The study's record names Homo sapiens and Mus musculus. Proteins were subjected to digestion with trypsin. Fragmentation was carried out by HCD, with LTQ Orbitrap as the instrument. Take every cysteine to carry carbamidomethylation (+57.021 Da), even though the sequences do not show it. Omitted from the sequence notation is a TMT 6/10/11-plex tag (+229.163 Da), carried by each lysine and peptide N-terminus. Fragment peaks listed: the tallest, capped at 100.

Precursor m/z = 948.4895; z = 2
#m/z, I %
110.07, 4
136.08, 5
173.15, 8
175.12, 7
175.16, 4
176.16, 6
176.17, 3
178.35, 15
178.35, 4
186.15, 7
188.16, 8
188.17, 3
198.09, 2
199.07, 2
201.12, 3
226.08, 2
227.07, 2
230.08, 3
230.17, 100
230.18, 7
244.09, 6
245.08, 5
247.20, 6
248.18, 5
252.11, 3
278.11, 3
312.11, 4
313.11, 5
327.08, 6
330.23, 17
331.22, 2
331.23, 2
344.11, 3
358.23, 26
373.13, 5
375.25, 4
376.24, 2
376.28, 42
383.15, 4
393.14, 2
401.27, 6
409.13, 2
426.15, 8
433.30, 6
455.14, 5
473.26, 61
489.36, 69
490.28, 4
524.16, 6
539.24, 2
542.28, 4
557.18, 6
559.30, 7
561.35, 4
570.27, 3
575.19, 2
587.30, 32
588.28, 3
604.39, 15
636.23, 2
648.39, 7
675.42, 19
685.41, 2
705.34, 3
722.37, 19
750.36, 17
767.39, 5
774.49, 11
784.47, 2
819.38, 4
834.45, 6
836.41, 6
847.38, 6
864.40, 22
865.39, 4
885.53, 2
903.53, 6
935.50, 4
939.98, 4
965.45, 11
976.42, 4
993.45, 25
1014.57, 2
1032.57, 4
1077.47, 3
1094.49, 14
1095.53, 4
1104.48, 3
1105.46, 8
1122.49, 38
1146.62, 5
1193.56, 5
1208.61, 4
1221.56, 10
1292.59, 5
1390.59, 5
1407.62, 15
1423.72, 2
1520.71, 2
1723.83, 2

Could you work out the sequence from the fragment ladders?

For the precursor at m/z 948.4895 in charge state 2+, the neutral mass is 1894.964 Da.

y ladder as read from the C-terminus, with water plus a proton (19.018) as the base:
y1 376.28: +357.26 = K(+229.16)
y2 489.36: +113.08 = L/I
y3 604.39: +115.03 = D
y4 675.42: +71.03 = A
y5 774.49: +99.07 = V
y6 903.53: +129.04 = E
y7 1032.57: +129.04 = E
y8 1146.62: +114.05 = N
y10 1423.72: +277.10 = a gap, perhaps N + Y
Interval from the last y ion to the full peptide (MH+): 472.25 = a gap, perhaps D + Q, or E + N, or G + W, after taking off the terminal +229.16

b series, read from the N-terminus, beginning at a proton (1.007):
b1 358.23: +357.22 = Q with the terminal +229.16
b2 473.26: +115.03 = D
b3 587.30: +114.04 = N
b4 750.36: +163.06 = Y
b5 864.40: +114.04 = N
b6 993.45: +129.05 = E
b7 1122.49: +129.04 = E
b8 1221.56: +99.07 = V
b9 1292.59: +71.03 = A
b10 1407.62: +115.03 = D
b11 1520.71: +113.09 = L/I
Whole peptide (MH+, less water) minus the last b ion: 357.25 = K(+229.16)

Record: peptide QDNYNEEVADLK, matched; mass 1894.968 Da, calculated. The steps do not tell L from I, so the letters chosen there are not shown by the ladders.

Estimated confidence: 99%
Explained peaks:
230.17,tag ion
489.36,y2
473.26,b2
376.28,y1
1122.49,b7
587.30,b3
358.23,b1
993.45,b6
864.40,b5
722.37,a4
675.42,y4
750.36,b4
330.23,a1
1407.62,b10
604.39,y3
1094.49,a7
774.49,y5
965.45,a6
1221.56,b8
1105.46,b7-NH3
559.30,a3
244.09,int. NE
836.41,a5
903.53,y6
847.38,b5-NH3
1390.59,b10-NH3
1292.59,b9
1193.56,a8
1146.62,y8
136.08,immonium Y
373.13,int. NEE
976.42,b6-NH3
939.98,parent-NH3^2
1032.57,y7
230.08,int. DN
570.27,b3-NH3
278.11,int. NY
1104.48,b7-H2O
885.53,y6-H2O
393.14,int. DNY
1423.72,y10
1520.71,b11
1014.57,y7-H2O
226.08,int. NE-H2O